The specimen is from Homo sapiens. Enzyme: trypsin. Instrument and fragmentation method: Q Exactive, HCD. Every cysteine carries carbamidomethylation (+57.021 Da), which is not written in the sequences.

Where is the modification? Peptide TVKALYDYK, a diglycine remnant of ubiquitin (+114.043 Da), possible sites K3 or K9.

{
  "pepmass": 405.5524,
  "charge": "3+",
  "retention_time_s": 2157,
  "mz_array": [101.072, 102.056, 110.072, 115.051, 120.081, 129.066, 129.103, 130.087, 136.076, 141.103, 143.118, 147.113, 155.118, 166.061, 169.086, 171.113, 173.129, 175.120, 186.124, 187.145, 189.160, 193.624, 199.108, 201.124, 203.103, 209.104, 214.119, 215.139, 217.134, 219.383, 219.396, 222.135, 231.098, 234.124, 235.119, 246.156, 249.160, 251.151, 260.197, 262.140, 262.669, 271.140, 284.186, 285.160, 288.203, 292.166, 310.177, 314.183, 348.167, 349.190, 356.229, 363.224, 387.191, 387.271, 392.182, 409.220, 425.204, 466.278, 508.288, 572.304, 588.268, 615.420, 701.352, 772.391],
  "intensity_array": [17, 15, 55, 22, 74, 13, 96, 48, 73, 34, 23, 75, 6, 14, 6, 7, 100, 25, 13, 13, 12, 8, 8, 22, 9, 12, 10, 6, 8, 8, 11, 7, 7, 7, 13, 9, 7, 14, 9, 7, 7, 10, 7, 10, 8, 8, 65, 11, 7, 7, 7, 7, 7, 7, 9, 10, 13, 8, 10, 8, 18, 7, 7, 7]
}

When tested against y1 at 147.113, y2 at 310.177 and y4 at 588.268, the placement at K3 holds and the placement at K9 does not. Site assignment: K3 (TVK[GG]ALYDYK).

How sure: 0.99
Annotated peaks: y1-H2O (129.103), y1-NH3 (130.087), imm. Y (136.076), y1 (147.113), a2 (173.129), b2 (201.124), b3^2+ (222.135), y2-H2O (292.166), y2 (310.177), int LYD (392.182), y3 (425.204), y4 (588.268), y5 (701.352), y6 (772.391)